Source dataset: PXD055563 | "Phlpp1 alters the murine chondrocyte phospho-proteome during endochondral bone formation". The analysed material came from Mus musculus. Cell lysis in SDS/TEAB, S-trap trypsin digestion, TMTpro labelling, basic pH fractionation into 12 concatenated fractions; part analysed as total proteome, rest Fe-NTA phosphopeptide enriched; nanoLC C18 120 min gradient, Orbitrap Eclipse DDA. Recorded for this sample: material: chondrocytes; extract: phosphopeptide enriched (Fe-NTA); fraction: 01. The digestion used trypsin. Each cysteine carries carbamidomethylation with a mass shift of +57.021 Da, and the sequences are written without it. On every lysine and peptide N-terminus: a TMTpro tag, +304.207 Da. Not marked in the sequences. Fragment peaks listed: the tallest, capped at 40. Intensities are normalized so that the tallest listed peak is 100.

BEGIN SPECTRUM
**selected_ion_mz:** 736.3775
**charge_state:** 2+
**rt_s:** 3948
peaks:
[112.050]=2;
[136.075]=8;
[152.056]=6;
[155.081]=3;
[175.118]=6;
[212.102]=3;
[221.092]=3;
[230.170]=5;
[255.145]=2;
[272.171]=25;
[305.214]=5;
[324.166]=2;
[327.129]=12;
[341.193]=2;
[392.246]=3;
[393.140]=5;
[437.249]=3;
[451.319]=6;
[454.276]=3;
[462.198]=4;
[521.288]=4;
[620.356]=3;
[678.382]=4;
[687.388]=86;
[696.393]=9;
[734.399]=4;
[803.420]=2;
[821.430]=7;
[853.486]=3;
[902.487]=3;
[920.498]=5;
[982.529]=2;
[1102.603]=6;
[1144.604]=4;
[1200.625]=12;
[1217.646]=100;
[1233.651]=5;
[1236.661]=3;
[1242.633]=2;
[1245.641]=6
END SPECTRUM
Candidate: SEVNSVLS[Phospho]PR
Confidence: near certain
Modifications: phosphorylation on S8; Matched intensity: 45%; From protein: Pumilio homolog 1 (Pum1, Q80U78); Location: 202-211
Peak identities:
687.388 parent-H3PO4^2
272.171 y2
821.430 b5
1102.603 b8-H3PO4
175.118 y1
920.498 b6
305.214 whole tag
521.288 b2
734.399 b4
853.486 y8-H3PO4
454.276 y4-H3PO4
902.487 b6-H2O
392.246 b1
620.356 b3
803.420 b5-H2O
255.145 y2-NH3
341.193 y3-H3PO4
982.529 y9-H3PO4